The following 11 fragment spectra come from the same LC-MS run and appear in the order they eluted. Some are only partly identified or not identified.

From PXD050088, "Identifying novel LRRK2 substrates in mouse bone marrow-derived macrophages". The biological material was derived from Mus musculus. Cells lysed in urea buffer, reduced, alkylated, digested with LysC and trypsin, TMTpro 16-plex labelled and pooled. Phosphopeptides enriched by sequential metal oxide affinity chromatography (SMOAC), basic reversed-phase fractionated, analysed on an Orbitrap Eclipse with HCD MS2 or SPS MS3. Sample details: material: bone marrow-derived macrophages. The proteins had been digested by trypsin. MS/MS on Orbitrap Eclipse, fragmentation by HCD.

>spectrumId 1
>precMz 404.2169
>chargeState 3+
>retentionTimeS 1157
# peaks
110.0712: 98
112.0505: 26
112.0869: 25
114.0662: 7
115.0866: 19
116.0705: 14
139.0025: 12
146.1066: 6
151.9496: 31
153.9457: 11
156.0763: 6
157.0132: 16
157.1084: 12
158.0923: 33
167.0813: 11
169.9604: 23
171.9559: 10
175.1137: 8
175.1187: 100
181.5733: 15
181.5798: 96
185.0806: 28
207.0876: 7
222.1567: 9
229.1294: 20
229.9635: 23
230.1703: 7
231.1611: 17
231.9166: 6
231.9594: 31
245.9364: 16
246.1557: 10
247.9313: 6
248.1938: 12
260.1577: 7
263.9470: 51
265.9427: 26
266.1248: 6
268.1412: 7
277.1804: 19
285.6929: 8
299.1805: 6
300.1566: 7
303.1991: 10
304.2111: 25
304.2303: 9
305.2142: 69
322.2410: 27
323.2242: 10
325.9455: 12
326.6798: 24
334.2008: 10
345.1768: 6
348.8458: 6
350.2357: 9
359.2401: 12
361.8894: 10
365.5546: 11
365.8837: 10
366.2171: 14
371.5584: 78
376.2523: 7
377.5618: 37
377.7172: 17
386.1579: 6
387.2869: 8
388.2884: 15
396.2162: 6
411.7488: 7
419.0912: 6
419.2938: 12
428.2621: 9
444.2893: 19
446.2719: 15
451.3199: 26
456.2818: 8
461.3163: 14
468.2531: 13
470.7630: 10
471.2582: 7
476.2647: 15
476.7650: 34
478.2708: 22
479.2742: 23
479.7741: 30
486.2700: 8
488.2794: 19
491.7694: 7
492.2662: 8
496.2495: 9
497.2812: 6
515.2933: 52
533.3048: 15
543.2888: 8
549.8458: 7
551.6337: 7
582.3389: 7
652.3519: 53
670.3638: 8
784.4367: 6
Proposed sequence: (+304.21)-RHS(+79.97)SLAR [0.95]
Explained peaks: [(110.07, "imm(H)"), (112.09, "imm(R-NH3)"), (157.11, "y1-H2O"), (158.09, "y1-NH3"), (175.12, "y1"), (229.13, "y2-NH3"), (231.16, "b1(2+)"), (246.16, "y2"), (305.21, "tag ion"), (326.68, "y6-H3PO4(2+)"), (334.20, "b3-H3PO4(2+)"), (359.24, "y3"), (371.56, "precursor-H3PO4(3+)"), (377.72, "b4-H3PO4(2+)"), (428.26, "y4-H2O"), (446.27, "y4"), (461.32, "b1"), (515.29, "y5-H3PO4"), (652.35, "y6-H3PO4")]

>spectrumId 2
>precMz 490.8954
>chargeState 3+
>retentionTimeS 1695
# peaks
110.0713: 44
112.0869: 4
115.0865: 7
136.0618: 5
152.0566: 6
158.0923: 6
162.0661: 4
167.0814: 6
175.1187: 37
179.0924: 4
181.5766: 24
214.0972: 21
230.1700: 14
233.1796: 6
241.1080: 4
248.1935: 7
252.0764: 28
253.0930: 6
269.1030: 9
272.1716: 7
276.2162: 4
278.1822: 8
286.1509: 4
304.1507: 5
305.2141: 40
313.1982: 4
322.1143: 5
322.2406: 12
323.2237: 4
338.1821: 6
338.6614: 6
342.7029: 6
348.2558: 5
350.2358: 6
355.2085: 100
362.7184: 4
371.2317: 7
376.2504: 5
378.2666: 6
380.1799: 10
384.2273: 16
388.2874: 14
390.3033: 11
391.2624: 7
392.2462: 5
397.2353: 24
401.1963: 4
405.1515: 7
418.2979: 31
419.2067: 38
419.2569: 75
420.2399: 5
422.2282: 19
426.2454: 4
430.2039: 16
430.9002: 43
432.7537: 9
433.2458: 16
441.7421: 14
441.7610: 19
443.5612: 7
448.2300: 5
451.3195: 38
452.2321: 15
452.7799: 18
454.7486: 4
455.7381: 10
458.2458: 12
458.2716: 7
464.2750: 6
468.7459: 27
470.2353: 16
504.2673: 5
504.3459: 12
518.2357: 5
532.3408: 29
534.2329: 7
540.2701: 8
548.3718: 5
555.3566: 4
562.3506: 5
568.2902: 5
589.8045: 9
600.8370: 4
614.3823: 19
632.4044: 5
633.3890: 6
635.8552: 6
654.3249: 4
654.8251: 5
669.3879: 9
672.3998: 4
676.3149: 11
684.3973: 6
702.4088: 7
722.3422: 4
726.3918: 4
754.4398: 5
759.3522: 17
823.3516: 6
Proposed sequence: (+304.21)-NLTS(+79.97)HDPM(+15.99)R [0.85]
Explained peaks: [(110.07, "imm(H)"), (112.09, "imm(R-NH3)"), (158.09, "y1-NH3"), (175.12, "y1"), (305.21, "tag ion"), (355.21, "y3-CH4SO"), (391.26, "a1"), (401.20, "y3-H2O"), (419.21, "y3"), (419.26, "b1"), (420.24, "b5-H3PO4(2+)"), (470.24, "y4-CH4SO"), (504.35, "a2"), (532.34, "b2"), (534.23, "y4"), (633.39, "b3"), (702.41, "b4-H3PO4")]

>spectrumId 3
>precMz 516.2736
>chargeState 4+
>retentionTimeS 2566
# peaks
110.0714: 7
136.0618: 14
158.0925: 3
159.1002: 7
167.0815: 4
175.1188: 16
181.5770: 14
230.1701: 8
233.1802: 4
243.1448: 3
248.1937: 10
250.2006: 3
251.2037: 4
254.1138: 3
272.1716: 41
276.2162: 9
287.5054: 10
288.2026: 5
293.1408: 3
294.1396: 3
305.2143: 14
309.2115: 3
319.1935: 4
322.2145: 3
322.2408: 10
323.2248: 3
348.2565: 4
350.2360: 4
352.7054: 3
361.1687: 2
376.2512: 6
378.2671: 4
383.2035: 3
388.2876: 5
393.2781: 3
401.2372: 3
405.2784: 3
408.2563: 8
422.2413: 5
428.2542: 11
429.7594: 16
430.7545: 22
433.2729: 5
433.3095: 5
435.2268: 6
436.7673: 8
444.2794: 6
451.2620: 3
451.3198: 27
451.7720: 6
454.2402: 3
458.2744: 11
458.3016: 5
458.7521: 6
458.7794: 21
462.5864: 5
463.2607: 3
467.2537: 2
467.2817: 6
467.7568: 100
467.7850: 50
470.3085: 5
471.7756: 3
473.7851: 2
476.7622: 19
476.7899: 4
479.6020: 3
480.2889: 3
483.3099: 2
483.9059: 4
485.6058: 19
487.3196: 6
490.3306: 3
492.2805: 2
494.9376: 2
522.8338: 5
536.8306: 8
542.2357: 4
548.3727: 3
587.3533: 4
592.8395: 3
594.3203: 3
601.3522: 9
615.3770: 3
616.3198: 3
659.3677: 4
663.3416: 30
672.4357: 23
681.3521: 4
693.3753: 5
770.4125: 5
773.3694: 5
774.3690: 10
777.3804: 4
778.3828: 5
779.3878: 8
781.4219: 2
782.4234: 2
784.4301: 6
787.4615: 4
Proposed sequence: no confident match

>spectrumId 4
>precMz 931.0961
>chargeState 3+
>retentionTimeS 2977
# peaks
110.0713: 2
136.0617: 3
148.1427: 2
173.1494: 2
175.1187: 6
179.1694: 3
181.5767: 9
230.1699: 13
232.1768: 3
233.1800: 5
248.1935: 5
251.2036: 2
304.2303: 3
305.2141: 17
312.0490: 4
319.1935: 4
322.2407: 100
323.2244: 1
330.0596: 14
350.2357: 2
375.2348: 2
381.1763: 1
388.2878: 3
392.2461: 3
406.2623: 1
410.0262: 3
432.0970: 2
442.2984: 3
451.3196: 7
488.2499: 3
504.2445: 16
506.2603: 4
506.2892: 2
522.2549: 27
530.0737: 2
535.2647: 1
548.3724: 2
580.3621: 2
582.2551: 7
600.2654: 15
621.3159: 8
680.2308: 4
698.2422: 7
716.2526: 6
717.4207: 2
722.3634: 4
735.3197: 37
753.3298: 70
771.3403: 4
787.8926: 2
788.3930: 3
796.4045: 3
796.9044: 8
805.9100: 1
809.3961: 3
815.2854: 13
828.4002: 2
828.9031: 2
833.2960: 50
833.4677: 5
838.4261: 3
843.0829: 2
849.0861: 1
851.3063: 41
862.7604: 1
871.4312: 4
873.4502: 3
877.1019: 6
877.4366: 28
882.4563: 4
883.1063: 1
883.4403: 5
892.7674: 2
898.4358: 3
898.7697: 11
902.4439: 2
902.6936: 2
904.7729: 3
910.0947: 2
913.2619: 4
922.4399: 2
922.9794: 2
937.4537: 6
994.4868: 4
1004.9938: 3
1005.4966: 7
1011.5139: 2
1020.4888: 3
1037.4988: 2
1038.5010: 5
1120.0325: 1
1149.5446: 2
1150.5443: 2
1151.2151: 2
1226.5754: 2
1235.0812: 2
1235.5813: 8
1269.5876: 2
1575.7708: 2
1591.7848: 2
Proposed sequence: (+304.21)-SNDTSQTPPGETVPRAS(+79.97)M(+15.99)C(+57.02)SIR [0.75]; else (+304.21)-SNDTSQTPPGET(+79.97)VPRASM(+15.99)C(+57.02)SIR [0.15]
Explained peaks for the first candidate: [(175.12, "y1"), (305.21, "tag ion"), (375.23, "y3"), (392.25, "b1"), (506.29, "b2"), (535.26, "y4"), (621.32, "b3"), (722.36, "b4"), (771.34, "y13-H2O(2+)"), (809.40, "b5"), (828.40, "y15-H3PO4(2+)"), (828.90, "y15-H3PO4(2+) M+1"), (898.44, "precursor-H3PO4(3+)"), (937.45, "b6"), (1020.49, "b7-H2O"), (1038.50, "b7")]

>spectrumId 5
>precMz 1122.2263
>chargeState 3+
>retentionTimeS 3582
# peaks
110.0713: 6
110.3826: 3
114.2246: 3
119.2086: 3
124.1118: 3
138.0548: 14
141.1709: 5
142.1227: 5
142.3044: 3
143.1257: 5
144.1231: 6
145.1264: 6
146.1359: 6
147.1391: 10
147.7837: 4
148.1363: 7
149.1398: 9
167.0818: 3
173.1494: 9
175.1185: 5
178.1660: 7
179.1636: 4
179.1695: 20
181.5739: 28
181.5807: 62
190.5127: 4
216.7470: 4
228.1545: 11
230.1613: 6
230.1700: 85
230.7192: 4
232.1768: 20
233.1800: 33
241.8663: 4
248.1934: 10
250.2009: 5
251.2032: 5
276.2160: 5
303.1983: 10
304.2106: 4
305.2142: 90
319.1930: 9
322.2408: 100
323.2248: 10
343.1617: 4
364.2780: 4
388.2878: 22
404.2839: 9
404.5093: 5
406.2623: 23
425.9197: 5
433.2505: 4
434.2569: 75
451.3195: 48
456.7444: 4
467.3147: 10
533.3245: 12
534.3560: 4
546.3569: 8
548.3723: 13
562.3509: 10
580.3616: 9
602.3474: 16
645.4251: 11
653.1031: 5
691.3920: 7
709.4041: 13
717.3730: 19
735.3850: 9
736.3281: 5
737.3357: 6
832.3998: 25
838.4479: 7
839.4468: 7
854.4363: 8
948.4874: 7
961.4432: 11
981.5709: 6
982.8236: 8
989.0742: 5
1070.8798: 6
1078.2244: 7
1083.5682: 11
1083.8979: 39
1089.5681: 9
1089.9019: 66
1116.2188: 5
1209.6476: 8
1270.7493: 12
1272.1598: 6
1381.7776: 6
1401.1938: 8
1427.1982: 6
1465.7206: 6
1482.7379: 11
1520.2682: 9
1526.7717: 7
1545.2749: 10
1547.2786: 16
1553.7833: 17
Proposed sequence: unidentified

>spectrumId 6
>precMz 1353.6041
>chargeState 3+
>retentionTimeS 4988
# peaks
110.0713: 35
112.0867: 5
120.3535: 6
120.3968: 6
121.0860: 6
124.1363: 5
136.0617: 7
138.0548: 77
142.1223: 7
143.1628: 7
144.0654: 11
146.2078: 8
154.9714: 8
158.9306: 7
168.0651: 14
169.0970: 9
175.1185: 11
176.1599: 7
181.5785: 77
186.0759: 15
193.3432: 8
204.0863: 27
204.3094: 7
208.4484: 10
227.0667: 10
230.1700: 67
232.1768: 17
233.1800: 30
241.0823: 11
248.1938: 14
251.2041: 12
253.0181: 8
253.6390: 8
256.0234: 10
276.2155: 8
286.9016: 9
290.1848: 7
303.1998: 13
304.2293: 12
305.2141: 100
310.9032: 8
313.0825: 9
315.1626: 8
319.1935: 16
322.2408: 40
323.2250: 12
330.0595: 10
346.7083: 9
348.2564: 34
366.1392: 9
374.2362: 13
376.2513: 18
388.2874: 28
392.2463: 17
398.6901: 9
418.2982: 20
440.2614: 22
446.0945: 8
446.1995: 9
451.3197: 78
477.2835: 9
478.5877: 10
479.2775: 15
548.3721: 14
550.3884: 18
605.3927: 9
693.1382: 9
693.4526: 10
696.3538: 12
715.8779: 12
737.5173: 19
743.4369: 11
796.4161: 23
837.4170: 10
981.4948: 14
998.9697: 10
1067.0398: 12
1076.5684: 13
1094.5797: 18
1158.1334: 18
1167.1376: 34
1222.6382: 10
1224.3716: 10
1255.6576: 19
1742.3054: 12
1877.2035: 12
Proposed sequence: unknown

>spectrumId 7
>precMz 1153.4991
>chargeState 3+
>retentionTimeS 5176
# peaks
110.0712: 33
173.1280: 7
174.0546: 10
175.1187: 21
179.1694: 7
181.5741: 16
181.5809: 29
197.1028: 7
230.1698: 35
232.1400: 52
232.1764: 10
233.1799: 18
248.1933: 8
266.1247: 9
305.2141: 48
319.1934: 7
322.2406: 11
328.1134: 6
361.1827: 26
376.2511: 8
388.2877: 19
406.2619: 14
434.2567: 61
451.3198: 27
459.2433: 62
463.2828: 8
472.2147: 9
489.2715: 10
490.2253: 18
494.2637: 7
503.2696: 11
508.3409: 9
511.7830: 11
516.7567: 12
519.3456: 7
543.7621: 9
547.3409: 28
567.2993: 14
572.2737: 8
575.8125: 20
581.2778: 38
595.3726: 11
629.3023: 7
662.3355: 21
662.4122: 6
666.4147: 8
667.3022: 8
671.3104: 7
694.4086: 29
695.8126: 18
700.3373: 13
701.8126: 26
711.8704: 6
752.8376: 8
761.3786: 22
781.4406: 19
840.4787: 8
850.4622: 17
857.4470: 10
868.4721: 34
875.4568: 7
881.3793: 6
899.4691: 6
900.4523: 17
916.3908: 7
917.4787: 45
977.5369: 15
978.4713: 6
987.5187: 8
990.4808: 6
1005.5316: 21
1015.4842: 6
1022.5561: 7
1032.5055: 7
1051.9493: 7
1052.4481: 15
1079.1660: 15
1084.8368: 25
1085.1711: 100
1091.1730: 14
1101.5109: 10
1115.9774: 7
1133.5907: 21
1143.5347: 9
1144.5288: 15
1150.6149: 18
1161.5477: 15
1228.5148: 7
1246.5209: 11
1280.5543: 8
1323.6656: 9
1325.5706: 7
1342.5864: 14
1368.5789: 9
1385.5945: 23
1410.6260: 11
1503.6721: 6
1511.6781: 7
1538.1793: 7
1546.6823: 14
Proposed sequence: unidentified

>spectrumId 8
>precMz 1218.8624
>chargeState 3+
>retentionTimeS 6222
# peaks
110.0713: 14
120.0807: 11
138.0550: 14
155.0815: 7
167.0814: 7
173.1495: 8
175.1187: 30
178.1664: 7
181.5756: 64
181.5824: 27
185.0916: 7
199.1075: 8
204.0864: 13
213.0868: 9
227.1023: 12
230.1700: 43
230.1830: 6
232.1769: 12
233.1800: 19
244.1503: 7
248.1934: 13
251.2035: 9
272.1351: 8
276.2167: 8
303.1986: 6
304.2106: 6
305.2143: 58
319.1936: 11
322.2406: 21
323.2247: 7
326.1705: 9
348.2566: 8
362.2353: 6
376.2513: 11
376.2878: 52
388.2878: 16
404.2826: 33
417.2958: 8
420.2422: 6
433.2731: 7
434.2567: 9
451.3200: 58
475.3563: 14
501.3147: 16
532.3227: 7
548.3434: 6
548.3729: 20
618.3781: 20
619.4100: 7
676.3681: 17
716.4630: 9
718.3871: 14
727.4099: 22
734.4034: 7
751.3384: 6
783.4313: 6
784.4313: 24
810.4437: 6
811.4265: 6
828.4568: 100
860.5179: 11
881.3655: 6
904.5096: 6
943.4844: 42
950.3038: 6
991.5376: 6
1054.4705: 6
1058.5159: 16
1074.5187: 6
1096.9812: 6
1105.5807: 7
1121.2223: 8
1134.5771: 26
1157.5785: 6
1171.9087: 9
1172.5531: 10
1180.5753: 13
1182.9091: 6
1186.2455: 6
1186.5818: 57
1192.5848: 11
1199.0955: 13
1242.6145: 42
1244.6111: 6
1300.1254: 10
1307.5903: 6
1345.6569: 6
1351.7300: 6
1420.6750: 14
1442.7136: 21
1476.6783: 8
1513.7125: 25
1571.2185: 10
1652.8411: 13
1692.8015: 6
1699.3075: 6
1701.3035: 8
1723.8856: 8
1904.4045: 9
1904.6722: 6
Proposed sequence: not identified

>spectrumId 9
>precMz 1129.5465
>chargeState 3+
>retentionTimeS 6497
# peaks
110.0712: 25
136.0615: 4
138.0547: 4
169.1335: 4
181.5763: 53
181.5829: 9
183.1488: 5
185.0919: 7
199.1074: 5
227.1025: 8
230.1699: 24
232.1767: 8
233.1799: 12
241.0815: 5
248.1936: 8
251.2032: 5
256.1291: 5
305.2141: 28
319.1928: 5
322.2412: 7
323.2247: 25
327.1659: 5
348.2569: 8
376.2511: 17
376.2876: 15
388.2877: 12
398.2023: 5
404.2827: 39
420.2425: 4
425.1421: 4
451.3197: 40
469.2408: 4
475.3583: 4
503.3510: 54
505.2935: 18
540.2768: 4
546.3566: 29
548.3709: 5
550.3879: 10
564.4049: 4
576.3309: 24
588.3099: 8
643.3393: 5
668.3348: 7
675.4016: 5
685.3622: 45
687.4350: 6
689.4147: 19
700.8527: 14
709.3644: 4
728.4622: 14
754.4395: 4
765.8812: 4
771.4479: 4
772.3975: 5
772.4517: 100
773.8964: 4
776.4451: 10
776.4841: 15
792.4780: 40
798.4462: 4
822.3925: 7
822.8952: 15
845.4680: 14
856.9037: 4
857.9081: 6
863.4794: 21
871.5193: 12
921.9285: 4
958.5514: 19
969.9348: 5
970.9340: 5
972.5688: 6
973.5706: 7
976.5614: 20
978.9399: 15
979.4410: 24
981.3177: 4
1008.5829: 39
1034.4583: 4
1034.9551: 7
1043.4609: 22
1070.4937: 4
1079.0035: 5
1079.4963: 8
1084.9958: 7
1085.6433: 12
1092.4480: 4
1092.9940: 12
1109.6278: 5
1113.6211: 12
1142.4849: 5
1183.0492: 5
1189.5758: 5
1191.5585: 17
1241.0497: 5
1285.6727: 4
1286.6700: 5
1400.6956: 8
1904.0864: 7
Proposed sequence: no peptide assigned

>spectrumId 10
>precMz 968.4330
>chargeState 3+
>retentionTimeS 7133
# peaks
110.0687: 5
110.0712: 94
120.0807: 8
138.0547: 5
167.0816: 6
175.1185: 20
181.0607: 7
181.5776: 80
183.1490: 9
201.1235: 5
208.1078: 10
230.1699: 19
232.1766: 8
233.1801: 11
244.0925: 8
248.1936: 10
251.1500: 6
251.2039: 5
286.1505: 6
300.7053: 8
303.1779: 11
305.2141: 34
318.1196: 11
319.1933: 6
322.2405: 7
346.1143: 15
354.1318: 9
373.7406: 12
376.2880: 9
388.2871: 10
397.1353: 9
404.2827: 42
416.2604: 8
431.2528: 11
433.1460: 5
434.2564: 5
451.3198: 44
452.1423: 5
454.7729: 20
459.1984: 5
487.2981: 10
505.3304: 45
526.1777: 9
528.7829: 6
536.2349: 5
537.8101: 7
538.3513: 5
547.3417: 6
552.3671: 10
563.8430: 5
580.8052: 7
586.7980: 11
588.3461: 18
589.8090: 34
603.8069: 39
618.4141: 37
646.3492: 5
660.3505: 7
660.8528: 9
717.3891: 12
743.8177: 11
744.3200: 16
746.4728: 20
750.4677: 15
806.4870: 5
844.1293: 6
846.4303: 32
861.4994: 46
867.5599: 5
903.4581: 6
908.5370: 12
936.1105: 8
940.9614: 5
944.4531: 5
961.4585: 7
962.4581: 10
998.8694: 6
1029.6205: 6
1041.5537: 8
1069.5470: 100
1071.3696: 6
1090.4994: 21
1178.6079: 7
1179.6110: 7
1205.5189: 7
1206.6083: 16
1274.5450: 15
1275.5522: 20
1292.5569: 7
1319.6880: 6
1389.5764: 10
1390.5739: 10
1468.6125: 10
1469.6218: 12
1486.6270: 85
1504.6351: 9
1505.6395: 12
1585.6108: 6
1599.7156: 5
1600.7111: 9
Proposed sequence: (+304.21)-EC(+57.02)LY(+79.97)DRIAQET(+79.97)VDETEIAQR [0.65]
Explained peaks: [(175.12, "y1"), (286.15, "y2-NH3"), (303.18, "y2"), (305.21, "tag ion"), (434.26, "b1"), (487.30, "y4"), (717.39, "y6"), (846.43, "y7"), (961.46, "y8"), (1292.56, "b18-NH3(2+)")]

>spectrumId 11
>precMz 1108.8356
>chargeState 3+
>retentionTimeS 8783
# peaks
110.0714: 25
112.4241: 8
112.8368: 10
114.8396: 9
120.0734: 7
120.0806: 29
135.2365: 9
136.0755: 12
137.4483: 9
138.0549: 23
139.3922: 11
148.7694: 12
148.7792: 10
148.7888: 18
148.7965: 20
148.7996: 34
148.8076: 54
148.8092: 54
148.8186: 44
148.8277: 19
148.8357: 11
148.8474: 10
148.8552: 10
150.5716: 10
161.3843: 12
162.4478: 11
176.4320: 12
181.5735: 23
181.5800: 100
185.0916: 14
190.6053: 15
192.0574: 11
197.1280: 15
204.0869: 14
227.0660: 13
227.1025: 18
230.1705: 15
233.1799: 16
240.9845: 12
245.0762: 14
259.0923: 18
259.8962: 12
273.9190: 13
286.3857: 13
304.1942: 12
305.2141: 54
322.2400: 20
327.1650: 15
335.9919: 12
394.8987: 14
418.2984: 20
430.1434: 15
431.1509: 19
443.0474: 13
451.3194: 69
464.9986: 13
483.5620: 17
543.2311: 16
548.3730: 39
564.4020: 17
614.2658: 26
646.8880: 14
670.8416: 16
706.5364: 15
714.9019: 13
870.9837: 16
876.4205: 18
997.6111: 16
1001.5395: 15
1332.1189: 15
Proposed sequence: unassigned